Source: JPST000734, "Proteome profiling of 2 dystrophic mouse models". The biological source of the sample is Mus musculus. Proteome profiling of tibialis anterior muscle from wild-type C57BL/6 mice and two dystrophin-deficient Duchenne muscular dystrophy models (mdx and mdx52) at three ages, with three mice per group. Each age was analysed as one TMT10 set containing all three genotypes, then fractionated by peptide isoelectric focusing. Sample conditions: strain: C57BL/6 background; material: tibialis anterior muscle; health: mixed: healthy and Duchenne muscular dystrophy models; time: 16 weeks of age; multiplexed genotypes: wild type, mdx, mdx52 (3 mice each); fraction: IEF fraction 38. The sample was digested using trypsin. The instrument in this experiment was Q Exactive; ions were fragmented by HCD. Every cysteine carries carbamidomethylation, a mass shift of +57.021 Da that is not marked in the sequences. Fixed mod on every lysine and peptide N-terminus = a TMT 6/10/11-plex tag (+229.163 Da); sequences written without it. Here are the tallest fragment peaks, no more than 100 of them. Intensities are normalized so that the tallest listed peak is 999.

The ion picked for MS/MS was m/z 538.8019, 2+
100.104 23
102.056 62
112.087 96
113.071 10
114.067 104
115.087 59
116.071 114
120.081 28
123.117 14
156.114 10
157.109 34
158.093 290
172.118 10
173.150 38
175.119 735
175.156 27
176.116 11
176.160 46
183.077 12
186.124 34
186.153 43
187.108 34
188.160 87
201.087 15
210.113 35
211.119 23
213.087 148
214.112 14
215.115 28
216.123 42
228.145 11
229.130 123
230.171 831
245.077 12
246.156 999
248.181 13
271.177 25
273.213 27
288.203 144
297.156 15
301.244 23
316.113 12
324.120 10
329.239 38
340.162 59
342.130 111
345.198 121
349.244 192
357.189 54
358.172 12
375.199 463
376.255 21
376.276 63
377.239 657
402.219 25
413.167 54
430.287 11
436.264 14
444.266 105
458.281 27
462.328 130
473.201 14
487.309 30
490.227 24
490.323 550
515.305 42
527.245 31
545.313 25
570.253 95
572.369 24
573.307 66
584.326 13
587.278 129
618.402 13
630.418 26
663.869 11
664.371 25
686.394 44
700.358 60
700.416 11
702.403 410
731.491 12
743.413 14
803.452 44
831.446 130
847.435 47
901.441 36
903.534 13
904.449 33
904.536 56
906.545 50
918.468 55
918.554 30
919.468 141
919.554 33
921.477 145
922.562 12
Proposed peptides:
#1 FLPDEAR | secure, 99%
Mods: only the fixed ones
Calculated monoisotopic mass: 1075.5865 Da
Explained intensity: 72%
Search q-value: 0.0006
Source protein: NADH dehydrogenase [ubiquinone] 1 subunit C2 (Ndufc2, Q9CQ54)
Location: 13-19
Residues the ladder does not order: none
Explained peaks: 246.156 [y2+]; 230.171 [cleaved tag]; 175.119 [y1+]; 377.239 [b1+]; 490.323 [b2+]; 375.199 [y3+]; 702.403 [b4+]; 158.093 [y1-NH3+]; 349.244 [a1+]; 213.087 [internal PD]; 831.446 [b5+]; 462.328 [a2+]; 587.278 [y5+]; 229.130 [y2-NH3+]; 342.130 [internal PDE]; 112.087 [immonium R-NH3]; 570.253 [y5-NH3+]; 102.056 [immonium E]; 700.358 [y6+]; 413.167 [internal PDEA]; 357.189 [y3-H2O+]; 803.452 [a5+]; 157.109 [y1-H2O+]; 120.081 [immonium F]; 490.227 [y4+]; 201.087 [internal EA]; 473.201 [y4-NH3+]; 183.077 [internal EA-H2O]; 358.172 [y3-NH3+]; 245.077 [internal DE]; 316.113 [internal DEA]; 228.145 [y2-H2O+]; 324.120 [internal PDE-H2O]